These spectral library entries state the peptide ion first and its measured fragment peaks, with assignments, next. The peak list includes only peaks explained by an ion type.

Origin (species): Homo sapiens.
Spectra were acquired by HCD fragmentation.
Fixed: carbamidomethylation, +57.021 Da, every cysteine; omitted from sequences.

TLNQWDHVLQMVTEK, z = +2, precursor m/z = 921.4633
129.102|257 = y1-H2O
130.086|175 = y1-NH3
147.113|388 = y1
187.144|469 = a2
215.139|338 = b2
243.109|378 = internal NQ
258.144|267 = y2-H2O
276.156|301 = y2
329.182|137 = b3
377.203|1000 = y3
457.240|236 = b4
476.272|334 = y4
607.314|333 = y5
609.306|109 = b10-H2O²⁺
609.805|130 = b10-NH3²⁺
618.311|350 = b10²⁺
643.313|95 = b5
683.834|93 = b11²⁺
684.335|102 = b11²⁺ iso1
693.346|105 = y11²⁺
718.344|91 = y6-NH3
735.372|255 = y6
748.372|119 = y12-H2O²⁺
748.865|219 = y12-NH3²⁺
757.377|137 = y12²⁺
758.350|146 = b6
805.890|162 = y13-NH3²⁺
814.399|529 = y13²⁺
848.453|511 = y7
870.946|88 = y14²⁺
895.406|400 = b7
912.459|221 = precursor-H2O²⁺
912.956|448 = precursor-NH3²⁺
947.519|319 = y8
966.481|93 = a8
977.442|93 = b8-NH3
994.472|499 = b8
1084.581|474 = y9
1107.558|459 = b9
1199.609|566 = y10
1235.614|527 = b10
1366.655|347 = b11
1385.689|462 = y11
1465.717|348 = b12
1496.706|86 = y12-NH3
1548.753|123 = b13-H2O
1627.785|139 = y13
1695.800|101 = b14
Reliability: firm, 99%

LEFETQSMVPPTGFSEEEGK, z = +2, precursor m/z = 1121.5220
120.082|138 = immonium F
129.103|17 = y1-H2O
204.135|23 = y2
212.104|22 = internal TQ-H2O
215.140|63 = a2
230.115|52 = internal TQ
243.135|136 = b2
249.124|23 = internal EF-CO
259.110|27 = internal EF-H2O
277.120|147 = internal EF
315.167|19 = y3-H2O
318.148|42 = internal SMV
360.156|46 = internal FET-H2O
378.169|28 = internal FET
390.204|54 = b3
406.165|17 = internal EFE
462.223|21 = y4
491.255|24 = a4
500.253|22 = internal PPTGF
519.247|37 = b4
678.292|102 = y6
817.368|17 = b7-H2O
882.387|82 = y8
948.429|21 = b8-H2O
983.442|27 = y9
1080.492|72 = y10
1081.492|73 = y10 iso1
1159.541|110 = y11-H2O
1177.544|1000 = y11
1276.604|103 = y12
1494.678|47 = y14
Reliability: firm, 99%

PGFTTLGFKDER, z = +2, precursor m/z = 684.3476
120.081|272 = immonium F
127.087|30 = a2
155.081|376 = b2
175.119|223 = y1
274.154|29 = a3
302.150|281 = b3
304.161|1000 = y2
306.143|26 = internal GFT
385.186|106 = b4-H2O
403.199|91 = b4
419.186|37 = y3
483.260|37 = y8²⁺
486.236|92 = b5-H2O
504.250|61 = b5
524.774|27 = y9-H2O²⁺
533.783|87 = y9²⁺
547.283|86 = y4
589.333|33 = a6
598.304|30 = y10-H2O²⁺
599.320|105 = b6-H2O
607.316|131 = y10²⁺
617.327|68 = b6
635.828|175 = y11²⁺
675.349|180 = precursor-H2O²⁺
694.351|109 = y5
751.373|660 = y6
864.459|277 = y7
965.500|346 = y8
1046.528|85 = b10-H2O
1064.543|334 = b10
1066.549|332 = y9
1213.615|90 = y10
1270.649|128 = y11
Reliability: good, 90%

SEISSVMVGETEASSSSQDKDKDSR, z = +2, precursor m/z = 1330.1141
158.092|29 = y1-NH3
217.084|85 = b2
262.153|1000 = y2
330.167|79 = b3
377.179|79 = y3
486.228|50 = b5-H2O
505.277|419 = y4
585.288|190 = b6-H2O
603.300|99 = b6
620.299|47 = y5
734.346|55 = b7
748.402|339 = y6
815.395|71 = b8-H2O
863.409|60 = y7
1028.954|185 = y19²⁺
1078.501|89 = y9
1122.003|71 = y21²⁺
1165.525|191 = y10
1222.072|184 = y23²⁺
1321.111|937 = precursor-H2O²⁺
1322.582|89 = y12-NH3
1410.639|240 = y13
1539.672|81 = y14
1640.728|81 = y15
1826.821|513 = y17
1925.842|178 = y18
2056.894|162 = y19
2398.052|325 = b23
Reliability: firm, 99%

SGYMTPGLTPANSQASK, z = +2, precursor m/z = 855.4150
129.103|12 = y1-H2O
136.076|207 = immonium Y
233.096|43 = internal MT
256.132|25 = internal TPG
268.166|35 = internal PGL
290.113|19 = b3-H2O
295.113|18 = internal YM
308.125|252 = b3
369.215|74 = internal TPGL
378.151|31 = internal YMT-H2O
396.158|26 = internal YMT
439.167|41 = b4
512.219|69 = a5
522.204|119 = b5-H2O
540.211|124 = b5
585.809|235 = y12²⁺
634.322|63 = y6
636.335|74 = y13²⁺
705.349|31 = y7
802.409|462 = y8
846.406|101 = precursor-H2O²⁺
903.456|248 = y9
1016.547|32 = y10
1073.566|96 = y11
1152.614|43 = y12-H2O
1153.597|76 = y12-NH3
1170.615|1000 = y12
1271.659|79 = y13
1272.671|81 = y13 iso1
1387.647|30 = b14-H2O
Reliability: firm, 99%